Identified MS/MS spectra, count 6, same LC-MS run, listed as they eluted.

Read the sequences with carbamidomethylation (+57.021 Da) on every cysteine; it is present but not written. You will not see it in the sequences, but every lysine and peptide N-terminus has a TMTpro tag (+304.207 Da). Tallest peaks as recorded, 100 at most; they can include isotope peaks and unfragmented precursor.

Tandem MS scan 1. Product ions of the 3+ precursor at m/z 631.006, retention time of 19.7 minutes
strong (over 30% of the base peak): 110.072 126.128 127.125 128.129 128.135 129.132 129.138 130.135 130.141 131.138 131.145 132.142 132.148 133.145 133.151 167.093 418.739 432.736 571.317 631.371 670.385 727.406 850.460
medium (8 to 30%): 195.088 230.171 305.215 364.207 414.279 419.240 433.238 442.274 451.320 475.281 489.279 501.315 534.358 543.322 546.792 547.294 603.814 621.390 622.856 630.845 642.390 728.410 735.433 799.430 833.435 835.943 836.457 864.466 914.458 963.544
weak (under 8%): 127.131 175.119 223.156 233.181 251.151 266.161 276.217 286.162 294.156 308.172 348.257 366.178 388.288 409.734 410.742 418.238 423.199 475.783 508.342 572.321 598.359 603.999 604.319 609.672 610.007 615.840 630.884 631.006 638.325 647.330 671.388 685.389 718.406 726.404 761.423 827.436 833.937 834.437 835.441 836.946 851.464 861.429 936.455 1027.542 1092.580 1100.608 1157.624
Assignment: HEVGHIDNSM(+15.99)K - 99%
Chemical formula: C68[13C]14H133N19[15N]4O25S
Monoisotopic mass: 1889.9915 Da
Backbone bonds with an ion: 10 of 10
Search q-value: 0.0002
Annotated peaks: 110.072 [Imm-H] | 126.128 [reporter ion] | 127.125 [reporter ion] | 127.131 [reporter ion] | 128.129 [reporter ion] | 128.135 [reporter ion] | 129.132 [reporter ion] | 129.138 [reporter ion] | 130.135 [reporter ion] | 130.141 [reporter ion] | 131.138 [reporter ion] | 131.145 [reporter ion] | 132.142 [reporter ion] | 132.148 [reporter ion] | 133.145 [reporter ion] | 133.151 [reporter ion] | 167.093 [int. GH-CO] | 195.088 [int. GH] | 223.156 [int. HI-CO] | 251.151 [int. HI] | 286.162 [b2(2+)] | 294.156 [int. VGH] | 305.215 [whole tag] | 308.172 [int. GHI] | 364.207 [b4(2+)] | 366.178 [int. HID] | 414.279 [a1] | 423.199 [int. EVGH] | 432.736 [b5(2+)] | 433.238 [b5(2+) 13C] | 442.274 [b1] | 451.320 [y1] | 489.279 [b6(2+)] | 534.358 [y2-CH4SO] | 543.322 [a2] | 546.792 [b7(2+)] | 547.294 [b7(2+) 13C] | 571.317 [b2] | 572.321 [b2 13C] | 598.359 [y2] | 603.814 [b8(2+)] | 604.319 [b8(2+) 13C] | 609.672 [p-CH4SO(3+)] | 610.007 [p-CH4SO(3+) 13C] | 621.390 [y3-CH4SO] | 631.006 [p(3+)] | 638.325 [b9-H2O(2+)] | 642.390 [a3] | 647.330 [b9(2+)] | 670.385 [b3] | 671.388 [b3 13C] | 685.389 [y3] | 727.406 [b4] | 728.410 [b4 13C] | 735.433 [y4-CH4SO] | 799.430 [y4] | 850.460 [y5-CH4SO] | 851.464 [y5-CH4SO 13C] | 864.466 [b5] | 914.458 [y5] | 963.544 [y6-CH4SO] | 1027.542 [y6] | 1092.580 [b7] | 1100.608 [y7-CH4SO] | 1157.624 [y8-CH4SO]

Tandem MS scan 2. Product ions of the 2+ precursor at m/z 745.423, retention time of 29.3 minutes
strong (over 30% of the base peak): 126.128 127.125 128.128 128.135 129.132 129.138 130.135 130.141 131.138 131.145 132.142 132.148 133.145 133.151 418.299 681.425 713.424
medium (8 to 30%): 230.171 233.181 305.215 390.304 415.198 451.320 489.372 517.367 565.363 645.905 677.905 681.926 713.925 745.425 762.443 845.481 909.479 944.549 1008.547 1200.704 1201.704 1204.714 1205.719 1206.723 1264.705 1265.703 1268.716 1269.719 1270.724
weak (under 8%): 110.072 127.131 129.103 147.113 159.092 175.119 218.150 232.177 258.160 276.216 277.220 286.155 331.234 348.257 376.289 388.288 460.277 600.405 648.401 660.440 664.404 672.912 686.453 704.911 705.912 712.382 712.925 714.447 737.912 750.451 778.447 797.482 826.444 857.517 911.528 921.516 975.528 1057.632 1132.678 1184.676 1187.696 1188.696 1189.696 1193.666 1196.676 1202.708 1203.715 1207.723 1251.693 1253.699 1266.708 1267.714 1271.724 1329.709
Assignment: IVM(+15.99)NM(+15.99)NK - 99%
Chemical formula: C51[13C]14H114N12[15N]4O18S2
Monoisotopic mass: 1488.8290 Da
Backbone bonds with an ion: 6 of 6
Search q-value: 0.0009
Annotated peaks: 126.128 [reporter ion] | 127.125 [reporter ion] | 127.131 [reporter ion] | 128.128 [reporter ion] | 128.135 [reporter ion] | 129.132 [reporter ion] | 129.138 [reporter ion] | 130.135 [reporter ion] | 130.141 [reporter ion] | 131.138 [reporter ion] | 131.145 [reporter ion] | 132.142 [reporter ion] | 132.148 [reporter ion] | 133.145 [reporter ion] | 133.151 [reporter ion] | 305.215 [whole tag] | 390.304 [a1] | 418.299 [b1] | 451.320 [y1] | 489.372 [a2] | 517.367 [b2] | 565.363 [y2] | 600.405 [b3-CH4SO] | 648.401 [y3-CH4SO] | 664.404 [b3] | 713.424 [p-CH4SO(2+)] | 713.925 [p-CH4SO(2+) 13C] | 714.447 [b4-CH4SO] | 745.425 [p(2+)] | 750.451 [a4] | 762.443 [y4-CH4SO] | 778.447 [b4] | 826.444 [y4] | 909.479 [y5-CH4SO] | 975.528 [b6-CH4SO] | 1008.547 [y6-CH4SO]

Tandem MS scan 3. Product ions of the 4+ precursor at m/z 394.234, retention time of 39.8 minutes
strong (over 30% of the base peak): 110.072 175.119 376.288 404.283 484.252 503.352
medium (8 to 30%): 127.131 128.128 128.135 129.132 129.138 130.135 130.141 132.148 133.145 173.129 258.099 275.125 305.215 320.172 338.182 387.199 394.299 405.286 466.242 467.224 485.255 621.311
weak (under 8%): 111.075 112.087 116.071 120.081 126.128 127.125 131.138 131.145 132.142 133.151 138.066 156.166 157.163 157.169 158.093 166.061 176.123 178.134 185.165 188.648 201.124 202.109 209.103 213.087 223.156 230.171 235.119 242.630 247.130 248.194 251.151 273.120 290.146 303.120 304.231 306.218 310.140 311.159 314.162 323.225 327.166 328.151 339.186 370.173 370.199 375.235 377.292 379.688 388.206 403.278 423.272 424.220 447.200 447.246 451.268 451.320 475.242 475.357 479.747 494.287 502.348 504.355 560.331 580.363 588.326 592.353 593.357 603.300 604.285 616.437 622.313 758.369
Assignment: VVLSLHHPPDR - 99%
Chemical formula: C65[13C]7H117N19[15N]2O18
Monoisotopic mass: 1572.9061 Da
Backbone bonds with an ion: 9 of 10
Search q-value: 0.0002
Annotated peaks: 110.072 [Imm-H] | 111.075 [Imm-H 13C] | 112.087 [Imm-R-NH3] | 126.128 [reporter ion] | 127.125 [reporter ion] | 127.131 [reporter ion] | 128.128 [reporter ion] | 128.135 [reporter ion] | 129.132 [reporter ion] | 129.138 [reporter ion] | 130.135 [reporter ion] | 130.141 [reporter ion] | 131.138 [reporter ion] | 131.145 [reporter ion] | 132.142 [reporter ion] | 132.148 [reporter ion] | 133.145 [reporter ion] | 133.151 [reporter ion] | 158.093 [y1-NH3] | 173.129 [int. LS-CO] | 175.119 [y1] | 176.123 [y1 13C] | 201.124 [int. LS] | 213.087 [int. PD] | 223.156 [int. LH-CO] | 235.119 [int. HP] | 242.630 [y4(2+)] | 247.130 [int. HH-CO] | 251.151 [int. LH] | 273.120 [y2-NH3] | 275.125 [int. HH] | 290.146 [y2] | 305.215 [whole tag] | 306.218 [whole tag 13C] | 310.140 [int. PPD] | 311.159 [y5(2+)] | 320.172 [int. SLH-H2O] | 338.182 [int. SLH] | 339.186 [int. SLH 13C] | 370.173 [y3-NH3] | 376.288 [a1] | 377.292 [a1 13C] | 379.688 [y6(2+)] | 387.199 [y3] | 388.206 [y3 13C] | 404.283 [b1] | 405.286 [b1 13C] | 447.200 [int. HPPD] | 451.268 [int. LSLH] | 466.242 [y4-H2O] | 467.224 [y4-NH3] | 475.242 [int. SLHH] | 475.357 [a2] | 479.747 [y8(2+)] | 484.252 [y4] | 485.255 [y4 13C] | 503.352 [b2] | 504.355 [b2 13C] | 603.300 [y5-H2O] | 604.285 [y5-NH3] | 616.437 [b3] | 621.311 [y5] | 622.313 [y5 13C] | 758.369 [y6]

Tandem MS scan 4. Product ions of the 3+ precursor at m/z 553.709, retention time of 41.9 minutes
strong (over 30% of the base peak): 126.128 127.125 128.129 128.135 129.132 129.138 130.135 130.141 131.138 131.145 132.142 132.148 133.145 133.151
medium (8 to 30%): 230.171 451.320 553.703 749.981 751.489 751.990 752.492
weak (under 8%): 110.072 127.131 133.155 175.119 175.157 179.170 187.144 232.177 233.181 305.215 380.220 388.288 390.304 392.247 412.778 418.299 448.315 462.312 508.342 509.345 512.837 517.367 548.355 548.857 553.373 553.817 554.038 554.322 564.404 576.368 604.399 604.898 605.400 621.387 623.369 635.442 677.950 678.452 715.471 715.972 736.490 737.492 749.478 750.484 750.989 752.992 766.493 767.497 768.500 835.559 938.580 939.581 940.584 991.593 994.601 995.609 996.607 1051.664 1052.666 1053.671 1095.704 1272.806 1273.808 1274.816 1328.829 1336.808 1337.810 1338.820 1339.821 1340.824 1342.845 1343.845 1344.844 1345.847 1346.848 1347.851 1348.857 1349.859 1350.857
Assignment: SKVTAIK - 90%
Chemical formula: C57[13C]21H138N12[15N]6O19
Monoisotopic mass: 1658.0912 Da
Backbone bonds with an ion: 6 of 6
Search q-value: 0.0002
Annotated peaks: 126.128 [reporter ion] | 127.125 [reporter ion] | 127.131 [reporter ion] | 128.129 [reporter ion] | 128.135 [reporter ion] | 129.132 [reporter ion] | 129.138 [reporter ion] | 130.135 [reporter ion] | 130.141 [reporter ion] | 131.138 [reporter ion] | 131.145 [reporter ion] | 132.142 [reporter ion] | 132.148 [reporter ion] | 133.145 [reporter ion] | 133.151 [reporter ion] | 133.155 [reporter ion] | 305.215 [whole tag] | 392.247 [b1] | 412.778 [b2(2+)] | 451.320 [y1] | 462.312 [b3(2+)] | 512.837 [b4(2+)] | 548.355 [b5(2+)] | 548.857 [b5(2+) 13C] | 553.703 [p(3+)] | 554.038 [p(3+) 13C] | 564.404 [y2] | 604.898 [b6(2+)] | 605.400 [b6(2+) 13C] | 635.442 [y3] | 736.490 [y4] | 737.492 [y4 13C] | 835.559 [y5] | 1095.704 [b5]

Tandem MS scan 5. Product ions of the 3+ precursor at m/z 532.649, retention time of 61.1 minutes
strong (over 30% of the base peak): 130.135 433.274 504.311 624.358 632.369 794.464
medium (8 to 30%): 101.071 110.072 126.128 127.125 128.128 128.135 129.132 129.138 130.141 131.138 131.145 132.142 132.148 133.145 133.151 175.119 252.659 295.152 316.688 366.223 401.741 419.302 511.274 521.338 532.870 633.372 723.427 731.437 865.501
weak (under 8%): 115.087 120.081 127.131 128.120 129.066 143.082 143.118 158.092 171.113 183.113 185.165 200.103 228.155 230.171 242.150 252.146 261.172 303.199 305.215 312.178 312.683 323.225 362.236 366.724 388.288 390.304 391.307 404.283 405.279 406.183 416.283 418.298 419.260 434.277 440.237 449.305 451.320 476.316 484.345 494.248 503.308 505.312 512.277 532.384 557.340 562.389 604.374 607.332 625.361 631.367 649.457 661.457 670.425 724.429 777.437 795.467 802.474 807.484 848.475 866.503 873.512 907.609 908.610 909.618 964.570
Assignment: GAAQVAAVLAQHR - 99%
Chemical formula: C63[13C]7H119N21[15N]2O19
Monoisotopic mass: 1594.9228 Da
Backbone bonds with an ion: 12 of 12
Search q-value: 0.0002
Annotated peaks: 101.071 [Imm-Q] | 110.072 [Imm-H] | 115.087 [int. AA-CO] | 126.128 [reporter ion] | 127.125 [reporter ion] | 127.131 [reporter ion] | 128.128 [reporter ion] | 128.135 [reporter ion] | 129.132 [reporter ion] | 129.138 [reporter ion] | 130.135 [reporter ion] | 130.141 [reporter ion] | 131.138 [reporter ion] | 131.145 [reporter ion] | 132.142 [reporter ion] | 132.148 [reporter ion] | 133.145 [reporter ion] | 133.151 [reporter ion] | 143.082 [int. AA] | 143.118 [int. VA-CO] | 158.092 [y1-NH3] | 171.113 [int. VA] | 175.119 [y1] | 200.103 [int. AQ] | 242.150 [int. VAA] | 295.152 [y2-NH3] | 305.215 [whole tag] | 312.178 [y2] | 362.236 [b1] | 405.279 [a2] | 433.274 [b2] | 434.277 [b2 13C] | 440.237 [y3] | 476.316 [a3] | 494.248 [y4-NH3] | 504.311 [b3] | 505.312 [b3 13C] | 511.274 [y4] | 512.277 [y4 13C] | 604.374 [a4] | 607.332 [y5-NH3] | 624.358 [y5] | 625.361 [y5 13C] | 632.369 [b4] | 633.372 [b4 13C] | 723.427 [y6] | 724.429 [y6 13C] | 731.437 [b5] | 777.437 [y7-NH3] | 794.464 [y7] | 795.467 [y7 13C] | 802.474 [b6] | 848.475 [y8-NH3] | 865.501 [y8] | 866.503 [y8 13C] | 873.512 [b7] | 964.570 [y9]

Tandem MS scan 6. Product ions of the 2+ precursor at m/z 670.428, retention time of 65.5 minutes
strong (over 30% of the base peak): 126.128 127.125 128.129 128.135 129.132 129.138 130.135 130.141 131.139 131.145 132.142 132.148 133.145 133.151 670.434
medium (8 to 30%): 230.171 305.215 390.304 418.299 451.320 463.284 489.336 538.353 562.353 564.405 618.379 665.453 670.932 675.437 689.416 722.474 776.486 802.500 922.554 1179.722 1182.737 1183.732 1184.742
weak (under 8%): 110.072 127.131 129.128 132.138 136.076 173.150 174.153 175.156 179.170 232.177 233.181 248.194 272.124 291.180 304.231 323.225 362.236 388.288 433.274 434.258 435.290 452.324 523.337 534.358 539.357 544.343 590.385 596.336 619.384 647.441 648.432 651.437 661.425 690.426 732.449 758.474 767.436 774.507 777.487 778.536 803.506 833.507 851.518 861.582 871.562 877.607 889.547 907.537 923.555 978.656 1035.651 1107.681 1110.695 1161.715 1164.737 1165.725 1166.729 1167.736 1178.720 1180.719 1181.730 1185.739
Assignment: IAEALSK - 99%
Chemical formula: C48[13C]14H108N10[15N]4O17
Monoisotopic mass: 1338.8368 Da
Backbone bonds with an ion: 6 of 6
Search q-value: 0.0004
Annotated peaks: 126.128 [reporter ion] | 127.125 [reporter ion] | 127.131 [reporter ion] | 128.129 [reporter ion] | 128.135 [reporter ion] | 129.128 [reporter ion] | 129.132 [reporter ion] | 129.138 [reporter ion] | 130.135 [reporter ion] | 130.141 [reporter ion] | 131.139 [reporter ion] | 131.145 [reporter ion] | 132.138 [reporter ion] | 132.142 [reporter ion] | 132.148 [reporter ion] | 133.145 [reporter ion] | 133.151 [reporter ion] | 272.124 [int. AEA] | 305.215 [whole tag] | 390.304 [a1] | 418.299 [b1] | 451.320 [y1] | 452.324 [y1 13C] | 489.336 [b2] | 538.353 [y2] | 539.357 [y2 13C] | 590.385 [a3] | 618.379 [b3] | 619.384 [b3 13C] | 651.437 [y3] | 661.425 [p-H2O(2+)] | 689.416 [b4] | 690.426 [b4 13C] | 722.474 [y4] | 774.507 [a5] | 802.500 [b5] | 803.506 [b5 13C] | 833.507 [y5-H2O] | 851.518 [y5] | 922.554 [y6] | 923.555 [y6 13C]

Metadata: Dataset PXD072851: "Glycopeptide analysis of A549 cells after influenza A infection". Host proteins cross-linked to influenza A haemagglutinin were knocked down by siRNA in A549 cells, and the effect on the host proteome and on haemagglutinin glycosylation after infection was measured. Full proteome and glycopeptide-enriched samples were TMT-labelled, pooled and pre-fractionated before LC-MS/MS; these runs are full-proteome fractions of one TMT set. Experimental condition: organism: Homo sapiens; influenza A virus; strain: A549; material: cells; fraction: F13. Digestion protease: trypsin. These are HCD spectra.